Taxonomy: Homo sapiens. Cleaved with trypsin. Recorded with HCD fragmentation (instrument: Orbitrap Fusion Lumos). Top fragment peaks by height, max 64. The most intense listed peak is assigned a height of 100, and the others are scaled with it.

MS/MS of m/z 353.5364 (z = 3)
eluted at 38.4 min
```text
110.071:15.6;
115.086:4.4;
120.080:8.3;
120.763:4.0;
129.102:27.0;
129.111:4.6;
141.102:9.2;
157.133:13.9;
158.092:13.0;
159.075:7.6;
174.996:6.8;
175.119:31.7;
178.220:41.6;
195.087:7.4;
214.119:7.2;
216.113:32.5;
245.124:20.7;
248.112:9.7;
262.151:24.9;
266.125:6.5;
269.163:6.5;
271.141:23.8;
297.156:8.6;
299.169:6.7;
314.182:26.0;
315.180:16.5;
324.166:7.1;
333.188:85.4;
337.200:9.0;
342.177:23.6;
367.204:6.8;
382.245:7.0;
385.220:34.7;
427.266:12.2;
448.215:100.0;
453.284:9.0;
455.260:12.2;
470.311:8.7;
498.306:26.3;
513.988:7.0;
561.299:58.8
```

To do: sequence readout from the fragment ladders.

For the precursor at m/z 353.5364 in charge state 3+, the neutral mass is 1057.587 Da.

Start at 19.018 (water plus a proton) and follow the y series from the C-terminus:
y1 175.119: +156.101 = R
y2 262.151: +87.032 = S
y3 333.188: +71.037 = A
y4 448.215: +115.027 = D
y5 561.299: +113.084 = L/I
Spacing between the final y ion and MH+: 497.30 = a gap, not read here

From the N-terminus, the b series, with one proton (1.007) as its origin:
b 314.182: +313.175 = a gap, not read here
b 385.220: +71.038 = A
b 498.306: +113.086 = L/I

The steps fix [gap 313.175]ALLDASR, where a mass stands for residues that they leave open. I and L are not distinguished.

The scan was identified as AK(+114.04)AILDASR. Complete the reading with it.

AK(+114.04) weighs 313.175, for the gap of 313.175.
Calculated mass 1057.588 Da; observed 1057.587 Da.

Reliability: 0.99
Peak labels: {"448.215": "y4", "333.188": "y3", "561.299": "y5", "385.220": "b3", "175.119": "y1", "498.306": "b4", "314.182": "b2", "262.151": "y2", "245.124": "y2-NH3", "315.180": "y3-H2O", "158.092": "y1-NH3", "427.266": "int. K(+114.04)AI", "470.311": "a4", "297.156": "b2-NH3", "159.075": "int. AS"}